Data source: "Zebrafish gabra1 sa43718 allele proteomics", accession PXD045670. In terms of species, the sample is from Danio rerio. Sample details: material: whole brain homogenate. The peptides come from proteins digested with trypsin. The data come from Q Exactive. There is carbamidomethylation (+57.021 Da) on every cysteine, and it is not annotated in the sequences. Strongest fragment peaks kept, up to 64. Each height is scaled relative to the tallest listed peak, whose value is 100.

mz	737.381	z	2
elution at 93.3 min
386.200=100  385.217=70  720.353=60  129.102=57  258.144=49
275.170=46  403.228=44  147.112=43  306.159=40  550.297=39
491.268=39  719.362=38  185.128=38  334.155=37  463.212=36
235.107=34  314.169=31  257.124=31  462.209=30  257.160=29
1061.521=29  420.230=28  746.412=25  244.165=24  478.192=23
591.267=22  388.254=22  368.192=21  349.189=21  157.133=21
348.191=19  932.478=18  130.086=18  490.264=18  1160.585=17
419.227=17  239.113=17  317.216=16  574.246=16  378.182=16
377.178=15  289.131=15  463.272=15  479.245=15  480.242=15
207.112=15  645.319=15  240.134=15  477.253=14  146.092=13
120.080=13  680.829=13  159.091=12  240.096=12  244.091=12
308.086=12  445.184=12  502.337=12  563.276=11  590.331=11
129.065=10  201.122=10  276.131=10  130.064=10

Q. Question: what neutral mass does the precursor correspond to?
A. 1472.747 Da, found by subtracting 1.00728 from the m/z and multiplying the difference by 2.

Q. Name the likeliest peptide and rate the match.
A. LAEVEADSRVQEK (95%)

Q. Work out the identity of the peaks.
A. 129.102 y1-H2O, 130.086 y1-NH3, 147.112 y1, 157.133 a2, 185.128 b2, 258.144 y2-H2O, 314.169 b3, 386.200 y3-H2O, 645.319 y11++, 680.829 y12++, 746.412 y6, 932.478 y8, 1061.521 y9, 1160.585 y10

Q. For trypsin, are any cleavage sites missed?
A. Yes, 1; the enzyme did not cut after R9.